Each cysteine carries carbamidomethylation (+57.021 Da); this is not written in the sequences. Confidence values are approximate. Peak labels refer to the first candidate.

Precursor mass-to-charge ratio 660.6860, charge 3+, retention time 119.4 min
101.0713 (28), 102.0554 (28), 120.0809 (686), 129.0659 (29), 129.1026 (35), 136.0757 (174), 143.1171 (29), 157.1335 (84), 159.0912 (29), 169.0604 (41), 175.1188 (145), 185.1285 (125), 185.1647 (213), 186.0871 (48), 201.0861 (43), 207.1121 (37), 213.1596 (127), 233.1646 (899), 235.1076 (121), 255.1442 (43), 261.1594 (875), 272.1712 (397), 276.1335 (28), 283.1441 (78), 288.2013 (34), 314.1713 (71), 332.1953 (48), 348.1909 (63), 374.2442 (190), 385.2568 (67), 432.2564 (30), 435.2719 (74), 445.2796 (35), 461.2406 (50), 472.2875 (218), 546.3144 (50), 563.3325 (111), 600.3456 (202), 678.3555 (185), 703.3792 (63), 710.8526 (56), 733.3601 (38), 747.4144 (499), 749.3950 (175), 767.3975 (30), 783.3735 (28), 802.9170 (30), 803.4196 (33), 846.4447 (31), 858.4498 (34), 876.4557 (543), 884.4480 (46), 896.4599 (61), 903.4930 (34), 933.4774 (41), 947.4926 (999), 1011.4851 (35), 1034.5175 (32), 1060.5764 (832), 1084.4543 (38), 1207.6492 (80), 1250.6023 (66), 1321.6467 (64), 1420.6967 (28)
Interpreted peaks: 185.1647 is a2, 136.0757 is immonium Y, 213.1596 is b2, 1250.6023 is y10, 1321.6467 is y11, 710.8526 is y12 2+, 884.4480 is y15 2+, 933.4774 is y7, 733.3601 is y5, 129.1026 is y1-H2O, 803.4196 is y14 2+ iso1, 1034.5175 is y8, 846.4447 is y6, 432.2564 is y3, 802.9170 is y14 2+, 767.3975 is y13 2+, 159.0912 is immonium W, 102.0554 is immonium E, 1420.6967 is y12
Candidates, best first:
- VLYAIVASETSIWDREK | 90%
Mods: none; Molecular formula: C90H142N22O28; Calculated mass: 1979.0364 Da; Bonds covered: 11 of 16; Measured neutral mass: 1979.036 Da; Stretches of unproven order: V1-L2, S8-E9, W13-D14, R15-K17

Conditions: Sampled organism(s): Mus musculus. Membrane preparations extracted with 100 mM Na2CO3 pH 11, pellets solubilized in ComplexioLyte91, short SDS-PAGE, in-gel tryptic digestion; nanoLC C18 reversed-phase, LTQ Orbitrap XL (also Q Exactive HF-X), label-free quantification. Enzyme: trypsin.